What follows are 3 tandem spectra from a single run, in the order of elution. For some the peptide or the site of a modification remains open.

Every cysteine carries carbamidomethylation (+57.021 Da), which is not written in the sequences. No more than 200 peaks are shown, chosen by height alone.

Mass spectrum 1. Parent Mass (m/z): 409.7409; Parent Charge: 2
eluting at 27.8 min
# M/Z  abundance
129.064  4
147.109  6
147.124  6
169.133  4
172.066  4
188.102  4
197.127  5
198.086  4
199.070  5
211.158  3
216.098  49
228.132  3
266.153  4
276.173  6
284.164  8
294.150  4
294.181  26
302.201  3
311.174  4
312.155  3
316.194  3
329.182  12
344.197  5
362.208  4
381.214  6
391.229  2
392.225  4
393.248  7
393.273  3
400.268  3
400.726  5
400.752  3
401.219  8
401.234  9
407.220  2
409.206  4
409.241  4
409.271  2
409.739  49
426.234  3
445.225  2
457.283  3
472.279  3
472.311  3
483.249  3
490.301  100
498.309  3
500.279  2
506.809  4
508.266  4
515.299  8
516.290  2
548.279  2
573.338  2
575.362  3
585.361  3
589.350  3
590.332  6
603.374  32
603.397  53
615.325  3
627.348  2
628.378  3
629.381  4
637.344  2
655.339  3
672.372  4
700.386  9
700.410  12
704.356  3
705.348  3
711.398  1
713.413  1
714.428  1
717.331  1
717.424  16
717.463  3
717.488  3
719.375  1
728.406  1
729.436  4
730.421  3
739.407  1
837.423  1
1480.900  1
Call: TNLPVFK (confidence 90%)
Modifications: none | Error: -3.1 ppm | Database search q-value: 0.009 | Measured neutral mass: 817.467 Da | Order not shown by the fragments: none
Assignments: 490.301: y4, 603.397: y5, 409.739: precursor++, 216.098: b2, 294.181: y2, 717.424: y6, 329.182: b3, 700.410: y6-NH3, 401.234: precursor-NH3++, 393.248: y3, 276.173: y2-H2O, 344.197: internal PVF, 199.070: b2-NH3, 197.127: internal PV, 188.102: a2, 672.372: b6, 169.133: internal PV-CO, 198.086: b2-H2O, 311.174: b3-H2O, 312.155: b3-NH3, 457.283: internal LPVF, 228.132: internal NL, 655.339: b6-NH3, 302.201: y5++, 426.234: b4

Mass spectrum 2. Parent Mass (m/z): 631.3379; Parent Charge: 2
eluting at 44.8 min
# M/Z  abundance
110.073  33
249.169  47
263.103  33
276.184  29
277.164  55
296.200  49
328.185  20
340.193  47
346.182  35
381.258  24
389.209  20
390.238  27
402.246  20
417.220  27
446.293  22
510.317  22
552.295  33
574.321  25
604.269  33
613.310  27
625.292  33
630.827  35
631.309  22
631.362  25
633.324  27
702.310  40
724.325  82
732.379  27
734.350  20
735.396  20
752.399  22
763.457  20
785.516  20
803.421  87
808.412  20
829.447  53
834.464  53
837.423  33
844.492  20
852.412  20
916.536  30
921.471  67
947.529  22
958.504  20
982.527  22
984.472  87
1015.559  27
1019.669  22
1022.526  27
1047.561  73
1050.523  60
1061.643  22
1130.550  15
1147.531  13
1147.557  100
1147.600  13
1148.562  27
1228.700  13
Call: no reliable match
Measured neutral mass: 1260.661 Da

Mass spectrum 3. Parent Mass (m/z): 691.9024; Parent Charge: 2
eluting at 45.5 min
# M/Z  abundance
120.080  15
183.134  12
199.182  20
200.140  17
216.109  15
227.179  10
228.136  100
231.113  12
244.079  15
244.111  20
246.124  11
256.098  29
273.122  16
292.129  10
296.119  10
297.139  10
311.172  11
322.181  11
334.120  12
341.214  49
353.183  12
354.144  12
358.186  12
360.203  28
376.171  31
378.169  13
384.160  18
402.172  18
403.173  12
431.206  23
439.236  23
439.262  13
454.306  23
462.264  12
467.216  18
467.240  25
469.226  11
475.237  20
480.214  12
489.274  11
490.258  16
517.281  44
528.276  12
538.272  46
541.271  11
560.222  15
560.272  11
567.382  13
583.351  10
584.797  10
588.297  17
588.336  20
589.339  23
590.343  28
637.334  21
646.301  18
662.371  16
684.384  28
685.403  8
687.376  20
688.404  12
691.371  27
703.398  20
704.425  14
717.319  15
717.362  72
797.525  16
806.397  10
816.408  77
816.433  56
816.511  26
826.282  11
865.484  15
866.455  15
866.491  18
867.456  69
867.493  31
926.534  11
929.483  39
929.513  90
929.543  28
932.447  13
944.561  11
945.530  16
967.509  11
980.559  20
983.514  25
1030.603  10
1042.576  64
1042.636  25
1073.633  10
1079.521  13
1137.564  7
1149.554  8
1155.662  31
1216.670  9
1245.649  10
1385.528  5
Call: no peptide assigned
Measured neutral mass: 1381.790 Da

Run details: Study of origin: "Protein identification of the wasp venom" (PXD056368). Venom sacs from female wasps homogenised in ammonium bicarbonate, acetone-precipitated, reduced and alkylated, separated by SDS-PAGE, in-gel trypsin digestion; nanoLC (Eksigent ultra2D) on a TripleTOF 5600 with Nanospray III source. Sample conditions: organism: Vespa mandarinia; material: venom sac (female wasp); extract: acetone-precipitated protein, SDS-PAGE in-gel tryptic digest. The proteins were cleaved with trypsin. The measurements were made on TripleTOF 5600+.